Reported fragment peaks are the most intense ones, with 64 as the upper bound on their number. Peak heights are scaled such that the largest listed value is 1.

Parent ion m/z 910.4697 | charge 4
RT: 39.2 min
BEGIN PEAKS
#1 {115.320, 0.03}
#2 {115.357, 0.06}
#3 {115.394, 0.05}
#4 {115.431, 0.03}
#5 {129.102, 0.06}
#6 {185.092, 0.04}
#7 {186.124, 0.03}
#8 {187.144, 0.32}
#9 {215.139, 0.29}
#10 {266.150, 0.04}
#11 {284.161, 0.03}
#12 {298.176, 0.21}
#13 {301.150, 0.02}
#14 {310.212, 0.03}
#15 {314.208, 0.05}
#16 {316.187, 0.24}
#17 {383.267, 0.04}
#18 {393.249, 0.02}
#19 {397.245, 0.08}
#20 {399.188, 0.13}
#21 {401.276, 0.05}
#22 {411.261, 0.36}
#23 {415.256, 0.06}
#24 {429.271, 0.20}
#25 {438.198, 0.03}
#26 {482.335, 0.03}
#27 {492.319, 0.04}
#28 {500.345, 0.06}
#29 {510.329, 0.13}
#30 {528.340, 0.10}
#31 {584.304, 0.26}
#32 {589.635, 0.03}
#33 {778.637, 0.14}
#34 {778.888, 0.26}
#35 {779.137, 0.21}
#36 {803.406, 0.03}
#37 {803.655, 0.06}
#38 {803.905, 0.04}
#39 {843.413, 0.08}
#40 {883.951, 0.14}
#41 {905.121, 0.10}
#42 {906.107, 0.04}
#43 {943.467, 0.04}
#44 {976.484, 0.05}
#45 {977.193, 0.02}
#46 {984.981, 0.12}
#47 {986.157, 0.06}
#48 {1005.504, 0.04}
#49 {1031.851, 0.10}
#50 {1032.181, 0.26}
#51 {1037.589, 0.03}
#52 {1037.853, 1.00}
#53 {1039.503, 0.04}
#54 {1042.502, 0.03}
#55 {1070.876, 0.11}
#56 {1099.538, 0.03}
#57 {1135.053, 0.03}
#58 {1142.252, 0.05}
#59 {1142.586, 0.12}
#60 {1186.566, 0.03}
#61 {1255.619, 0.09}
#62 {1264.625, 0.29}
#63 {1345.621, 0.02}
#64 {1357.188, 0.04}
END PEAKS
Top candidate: TLTLVPSVDGKPYALDSDGNCWRVYPFIERAR
Confidence in the match: 0.90
PTMs: none
Formula: C164H252N44O48S
Calculated monoisotopic mass: 3637.8351 Da
Mass error: +4.0 ppm
Matched intensity: 73%
Protein's organism: Akkermansia muciniphila
Measured neutral mass: 3637.850 Da
Order not shown by the fragments: T1-L2, G10-K11, P12-L15, S17-D18, G19-I28, E29-R32
Fragment assignments:
266.150: y4^2
883.951: y14^2
589.635: y14^3
984.981: y16^2 +SD
1042.502: y17^2 +D
1264.625: y21^2
843.413: y21^3
1357.188: y23^2 +GK
905.121: y23^3
943.467: y24^3 +D
976.484: y25^3 +V
1005.504: y26^3 +S
1037.853: y27^3 +P
1070.876: y28^3 +V
1142.252: y30^3 +TL
215.139: b2 +TL
316.187: b3 +T
429.271: b4 +L
528.340: b5 +V
1255.619: y21-H2O^2
298.176: b3-H2O
411.261: b4-H2O
510.329: b5-H2O
187.144: a2
401.276: a4
500.345: a5
185.092: PS internal
186.124: GK internal
284.161: VPS internal
301.150: DGK internal
310.212: LVP internal
314.208: TLV internal
397.245: LVPS internal
399.188: PSVD internal
584.304: PSVDGK internal
1142.586: y30^3 13C

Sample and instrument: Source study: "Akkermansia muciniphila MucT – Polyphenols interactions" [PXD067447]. Species of origin: Akkermansia muciniphila ATCC BAA-835. The study examines how the gut bacterium Akkermansia muciniphila MucT adapts at the proteome level to dietary proanthocyanidins, with attention to iron acquisition and xenosiderophore uptake. Cultures were grown in basal medium with cranberry PACs, grape skin PACs, urolithin A or a vehicle control, in triplicate, and harvested after 12 and 21 hours. The protease here was trypsin. The instrument in this experiment was Orbitrap Exploris 480; ions were fragmented by HCD.